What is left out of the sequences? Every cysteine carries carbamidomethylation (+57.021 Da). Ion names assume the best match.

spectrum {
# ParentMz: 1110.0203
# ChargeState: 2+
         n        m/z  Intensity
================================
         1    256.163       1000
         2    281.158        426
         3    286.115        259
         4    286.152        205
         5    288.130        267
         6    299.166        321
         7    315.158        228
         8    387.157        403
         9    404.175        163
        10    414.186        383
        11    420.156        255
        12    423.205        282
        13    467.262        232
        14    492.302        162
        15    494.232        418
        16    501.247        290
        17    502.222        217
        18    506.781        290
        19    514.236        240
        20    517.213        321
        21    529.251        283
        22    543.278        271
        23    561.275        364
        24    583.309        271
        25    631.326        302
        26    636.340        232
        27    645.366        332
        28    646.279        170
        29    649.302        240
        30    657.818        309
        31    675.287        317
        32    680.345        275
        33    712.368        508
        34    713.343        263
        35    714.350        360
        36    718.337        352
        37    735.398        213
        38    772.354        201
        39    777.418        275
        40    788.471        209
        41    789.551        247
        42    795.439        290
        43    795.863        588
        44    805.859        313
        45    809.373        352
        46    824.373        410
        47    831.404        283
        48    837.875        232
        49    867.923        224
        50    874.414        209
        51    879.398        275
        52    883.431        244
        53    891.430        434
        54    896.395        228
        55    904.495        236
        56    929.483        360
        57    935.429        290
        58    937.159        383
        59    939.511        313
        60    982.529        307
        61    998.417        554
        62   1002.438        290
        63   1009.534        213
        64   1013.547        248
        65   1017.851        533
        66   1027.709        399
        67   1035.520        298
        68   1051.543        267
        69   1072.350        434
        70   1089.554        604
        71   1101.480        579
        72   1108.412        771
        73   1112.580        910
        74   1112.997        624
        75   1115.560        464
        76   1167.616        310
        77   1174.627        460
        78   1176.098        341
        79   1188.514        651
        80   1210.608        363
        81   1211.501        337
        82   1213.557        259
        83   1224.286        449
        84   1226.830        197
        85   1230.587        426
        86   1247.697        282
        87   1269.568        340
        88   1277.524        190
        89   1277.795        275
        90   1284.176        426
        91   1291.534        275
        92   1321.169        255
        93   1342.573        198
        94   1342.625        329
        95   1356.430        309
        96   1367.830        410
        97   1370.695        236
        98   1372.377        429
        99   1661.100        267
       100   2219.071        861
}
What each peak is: 809.373 = y6, 1101.480 = y8, 1188.514 = y9, 831.404 = b7, 286.152 = y2-NH3
Candidate: AMTVWELISSEYFTEEQR
Reliability: fairly confident, 90%
Elemental formula: C99H147N23O33S; Error: +0.4 ppm; Matched intensity: 6%; Bond coverage: 4 of 17; Protein: Plectin (Plec, Q9QXS1); Protein positions: 3394-3411; Order taken from the database: A1-L7, I8-S9, E11-Y12, F13-R18

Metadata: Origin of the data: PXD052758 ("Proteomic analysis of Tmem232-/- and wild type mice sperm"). Source species: Mus musculus. Enzyme used for proteolysis: trypsin. Spectra were acquired on timsTOF Pro. Multiply charged fragments may be listed at their singly charged m/z, since the data were charge-deconvoluted.